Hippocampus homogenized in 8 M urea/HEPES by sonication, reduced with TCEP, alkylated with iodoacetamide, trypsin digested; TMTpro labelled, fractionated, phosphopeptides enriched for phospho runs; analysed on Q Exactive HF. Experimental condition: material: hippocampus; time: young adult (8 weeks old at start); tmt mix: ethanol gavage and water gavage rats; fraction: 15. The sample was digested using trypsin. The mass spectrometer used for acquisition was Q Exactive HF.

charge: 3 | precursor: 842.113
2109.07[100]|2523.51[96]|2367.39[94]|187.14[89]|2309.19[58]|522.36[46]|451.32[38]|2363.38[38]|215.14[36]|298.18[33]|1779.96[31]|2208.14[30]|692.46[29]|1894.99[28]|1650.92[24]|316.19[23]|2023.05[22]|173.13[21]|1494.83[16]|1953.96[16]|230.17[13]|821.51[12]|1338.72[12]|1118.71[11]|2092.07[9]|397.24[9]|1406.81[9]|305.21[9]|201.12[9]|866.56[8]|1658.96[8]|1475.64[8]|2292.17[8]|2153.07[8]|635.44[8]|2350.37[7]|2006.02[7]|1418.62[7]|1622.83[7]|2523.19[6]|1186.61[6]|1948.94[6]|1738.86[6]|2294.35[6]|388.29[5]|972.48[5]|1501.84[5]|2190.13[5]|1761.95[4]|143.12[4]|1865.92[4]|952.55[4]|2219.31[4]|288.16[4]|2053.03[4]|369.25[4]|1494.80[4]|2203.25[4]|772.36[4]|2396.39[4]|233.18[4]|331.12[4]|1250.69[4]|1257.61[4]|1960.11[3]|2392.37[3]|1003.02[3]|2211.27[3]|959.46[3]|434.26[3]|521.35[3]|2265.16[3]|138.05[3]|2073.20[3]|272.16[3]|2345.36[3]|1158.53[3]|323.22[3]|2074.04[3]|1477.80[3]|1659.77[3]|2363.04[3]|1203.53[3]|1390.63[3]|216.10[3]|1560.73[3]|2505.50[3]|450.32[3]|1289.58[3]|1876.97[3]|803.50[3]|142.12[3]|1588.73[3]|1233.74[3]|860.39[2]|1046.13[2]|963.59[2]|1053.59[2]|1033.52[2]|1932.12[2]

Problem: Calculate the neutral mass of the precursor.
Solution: Result 2523.317 Da; calc: (m/z − 1.00728) × 3.

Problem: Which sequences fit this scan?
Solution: {"TITVSQDEGVRPSTTMEGLAK(tmtpro)": "99%"}

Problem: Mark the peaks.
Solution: 451.32 = y_1; 522.36 = y_2; 635.44 = y_3; 692.46 = y_4; 821.51 = y_5; 952.55 = y_6; 1053.59 = y_7; 1338.72 = y_10; 1494.83 = y_11; 1650.92 = y_13; 1779.96 = y_14; 1894.99 = y_15; 2023.05 = y_16; 215.14 = b_2; 316.19 = b_3; 1186.61 = b_11; 803.50 = y_5-H2O; 1477.80 = y_11-NH3; 1761.95 = y_14-H2O; 1876.97 = y_15-H2O; 2006.02 = y_16-NH3; 1003.02 = y_16-H2O(2+); 2092.07 = y_17-H2O; 2292.17 = y_19-H2O; 298.18 = b_3-H2O; 397.24 = b_4-H2O; 187.14 = a_2; 173.13 = internal TV-CO; 201.12 = internal TV; 216.10 = internal SQ; 288.16 = internal TVS; 331.12 = internal SQD; 305.21 = intact tag

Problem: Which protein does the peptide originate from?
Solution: 3-ketoacyl-CoA thiolase A, peroxisomal (Acaa1a, P21775), residues 249 to 269; it is shared, with other genes numbering 2.

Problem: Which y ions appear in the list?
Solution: y1, y2, y3, y4, y5, y6, y7, y10, y11, y13, y14, y15 and y16.

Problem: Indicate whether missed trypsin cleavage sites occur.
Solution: Missed sites: 0.

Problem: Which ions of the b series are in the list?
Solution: b2, b3 and b11.